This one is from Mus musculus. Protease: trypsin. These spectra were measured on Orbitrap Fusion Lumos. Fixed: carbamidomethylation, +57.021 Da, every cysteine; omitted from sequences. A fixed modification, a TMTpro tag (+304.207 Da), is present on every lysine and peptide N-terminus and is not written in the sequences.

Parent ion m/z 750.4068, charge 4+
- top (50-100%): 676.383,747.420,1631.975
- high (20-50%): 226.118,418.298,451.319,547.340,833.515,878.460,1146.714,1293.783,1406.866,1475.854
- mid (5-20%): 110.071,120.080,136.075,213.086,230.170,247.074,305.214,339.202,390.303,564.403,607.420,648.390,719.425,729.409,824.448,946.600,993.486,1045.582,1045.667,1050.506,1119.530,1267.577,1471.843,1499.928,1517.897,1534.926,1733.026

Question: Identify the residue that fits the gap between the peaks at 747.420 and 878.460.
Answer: Between the peaks lies a gap of 131.040, matching methionine (M), for which the residue mass is 131.040.

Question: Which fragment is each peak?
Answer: Imm-F 120.080 | int(PQ) 226.118 | int(MD) 247.074 | tag ion 305.214 | int(PQL) 339.202 | a1 390.303 | b1 418.298 | b2 547.340 | y2 607.420 | a3 648.390 | b3 676.383 | a4 719.425 | b4-H2O 729.409 | b4 747.420 | y4 833.515 | b5 878.460 | y5 946.600 | b6 993.486 | y6 1045.667 | b7 1050.506 | b8-H2O 1119.530 | y7 1146.714 | y8 1293.783 | y9 1406.866 | y10-NH3 1517.897 | y10 1534.926 | y11 1631.975 | y12 1733.026

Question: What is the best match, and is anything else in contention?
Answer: IEEAMDGSETPQLFTVLPEKR (99%)

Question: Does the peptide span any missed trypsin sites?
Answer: 1 found, after K20.